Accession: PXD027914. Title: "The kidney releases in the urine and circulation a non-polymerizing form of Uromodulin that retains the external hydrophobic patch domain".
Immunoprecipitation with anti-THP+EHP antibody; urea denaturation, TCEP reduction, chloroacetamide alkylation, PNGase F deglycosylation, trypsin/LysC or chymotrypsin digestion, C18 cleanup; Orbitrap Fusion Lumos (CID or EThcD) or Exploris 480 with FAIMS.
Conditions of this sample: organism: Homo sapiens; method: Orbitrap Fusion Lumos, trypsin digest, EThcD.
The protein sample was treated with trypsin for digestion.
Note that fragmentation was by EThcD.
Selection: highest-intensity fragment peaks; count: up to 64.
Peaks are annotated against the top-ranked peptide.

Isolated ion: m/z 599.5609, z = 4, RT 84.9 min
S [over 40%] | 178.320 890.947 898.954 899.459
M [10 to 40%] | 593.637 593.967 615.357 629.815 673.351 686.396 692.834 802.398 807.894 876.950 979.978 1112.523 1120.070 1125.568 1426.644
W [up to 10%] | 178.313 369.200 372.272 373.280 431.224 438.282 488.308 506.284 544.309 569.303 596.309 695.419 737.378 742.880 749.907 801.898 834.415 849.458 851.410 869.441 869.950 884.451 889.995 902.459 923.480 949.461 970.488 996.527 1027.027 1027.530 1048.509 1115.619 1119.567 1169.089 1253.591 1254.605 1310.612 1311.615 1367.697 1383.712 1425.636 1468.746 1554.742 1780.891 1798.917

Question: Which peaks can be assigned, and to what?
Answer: y(10)^2+ (569.30), y(12)^2+ +SC(cam) (692.83), z(8) (923.48), z(14)^2+ (807.89), z(15)^2+ +S (851.41), z(18)^2+ +SGI (979.98), z(19)^2+ +H (1048.51), b(10)^2+ (506.28), b(12)^2+ +SC(cam) (629.82), c(4) (438.28), c(7) +SGI (695.42), c(11) (1115.62), c(14)^2+ +C(cam)PT (737.38), c(15)^2+ +E (801.90), c(18)^2+ +SIH (970.49), c(19)^2+ +L (1027.03), c(21)^2+ +QG (1119.57), c(19)^2+ 13C (1027.53), c(21)^2+ 13C (1120.07)

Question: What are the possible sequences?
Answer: LLGHSGISFVSC(cam)PTESIHLQGR
ID confidence: 0.99
Other candidates: n/a

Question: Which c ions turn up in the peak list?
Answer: c4, c7, c11, c14, c15, c18, c19 and c21.